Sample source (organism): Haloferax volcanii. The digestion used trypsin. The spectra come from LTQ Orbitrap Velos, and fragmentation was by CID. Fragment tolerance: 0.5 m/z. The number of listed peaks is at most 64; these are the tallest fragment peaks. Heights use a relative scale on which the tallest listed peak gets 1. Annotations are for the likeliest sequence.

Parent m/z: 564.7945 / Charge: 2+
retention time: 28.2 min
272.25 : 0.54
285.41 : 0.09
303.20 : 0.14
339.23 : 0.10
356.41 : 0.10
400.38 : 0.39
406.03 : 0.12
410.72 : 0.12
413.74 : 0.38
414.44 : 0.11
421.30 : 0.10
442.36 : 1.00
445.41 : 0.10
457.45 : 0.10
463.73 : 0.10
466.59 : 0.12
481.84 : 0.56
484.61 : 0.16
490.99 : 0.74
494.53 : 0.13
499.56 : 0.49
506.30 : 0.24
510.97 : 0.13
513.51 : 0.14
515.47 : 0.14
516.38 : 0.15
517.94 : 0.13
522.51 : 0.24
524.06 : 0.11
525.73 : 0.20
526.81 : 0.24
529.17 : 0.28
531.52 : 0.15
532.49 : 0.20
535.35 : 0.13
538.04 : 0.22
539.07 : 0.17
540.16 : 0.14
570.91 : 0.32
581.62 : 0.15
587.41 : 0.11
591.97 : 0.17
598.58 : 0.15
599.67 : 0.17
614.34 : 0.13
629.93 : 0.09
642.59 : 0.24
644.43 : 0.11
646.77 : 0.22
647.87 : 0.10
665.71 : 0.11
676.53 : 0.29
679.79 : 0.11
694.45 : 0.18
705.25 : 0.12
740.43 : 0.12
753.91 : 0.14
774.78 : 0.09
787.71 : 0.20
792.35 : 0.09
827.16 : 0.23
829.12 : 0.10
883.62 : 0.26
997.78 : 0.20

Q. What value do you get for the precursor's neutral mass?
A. That works out to 1127.574 Da: (m/z − 1.00728) × 2.

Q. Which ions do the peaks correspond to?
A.
m/z 272.25: y2
m/z 303.20: b3
m/z 400.38: y3 or b4
m/z 413.74: y7 2+
m/z 442.36: y8 2+
m/z 499.56: y9 2+
m/z 513.51: y4
m/z 642.59: y5
m/z 883.62: y8
m/z 997.78: y9

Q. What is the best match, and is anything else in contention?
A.
* MNGPSELKPR [0.99]

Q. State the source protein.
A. Tyrosine-type recombinase/integrase (FQA18_11365, A0A558G9V3), residues 1 to 10.

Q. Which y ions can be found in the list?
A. y2, y4, y5, y7, y8 and y9.

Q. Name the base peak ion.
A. The signal at m/z 442.36 is annotated y8 2+: the last 8 residues (GPSELKPR), charge 2+.

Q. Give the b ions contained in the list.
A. b3.